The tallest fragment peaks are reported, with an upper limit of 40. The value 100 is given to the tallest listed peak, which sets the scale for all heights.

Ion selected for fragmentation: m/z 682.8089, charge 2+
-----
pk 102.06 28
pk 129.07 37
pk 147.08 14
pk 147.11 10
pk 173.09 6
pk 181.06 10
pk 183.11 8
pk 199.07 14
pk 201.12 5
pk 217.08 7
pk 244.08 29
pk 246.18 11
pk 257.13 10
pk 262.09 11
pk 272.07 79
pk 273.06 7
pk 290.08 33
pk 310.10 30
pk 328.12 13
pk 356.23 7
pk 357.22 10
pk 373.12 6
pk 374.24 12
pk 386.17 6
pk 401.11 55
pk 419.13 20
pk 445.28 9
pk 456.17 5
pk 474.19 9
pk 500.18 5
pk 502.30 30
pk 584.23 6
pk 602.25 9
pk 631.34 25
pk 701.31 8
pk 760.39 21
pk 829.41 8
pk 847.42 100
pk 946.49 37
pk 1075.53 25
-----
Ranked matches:
1. EC(+57.02)EVSEEGAQVK (prob. 0.99)
Matched intensity: 79% | Bond coverage: 10 of 11 | Precursor neutral mass: 1363.603 Da | Order taken from the database: E1-C2
Ions assigned: a1 (102.06); int. GA (129.07); y1 (147.11); int. SE-H2O (199.07); int. SE (217.08); y2 (246.18); int. GAQ (257.13); a2 (262.09); b2-H2O (272.07); b2 (290.08); y3-H2O (356.23); y3-NH3 (357.22); y3 (374.24); int. EGAQ (386.17); b3-H2O (401.11); b3 (419.13); y4 (445.28); b4-H2O (500.18); y5 (502.30); y6 (631.34); y7 (760.39); y8-H2O (829.41); y8 (847.42); y9 (946.49); y10 (1075.53)

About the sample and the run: Biological source: Homo sapiens. Experimental condition: clinical group: histologically normal; time: adult; material: heart; extract: basic reversed-phase peptide fractionation; method: basic reversed-phase fractionation, LTQ Orbitrap Velos; fraction: 23. Fragmentation mode: HCD.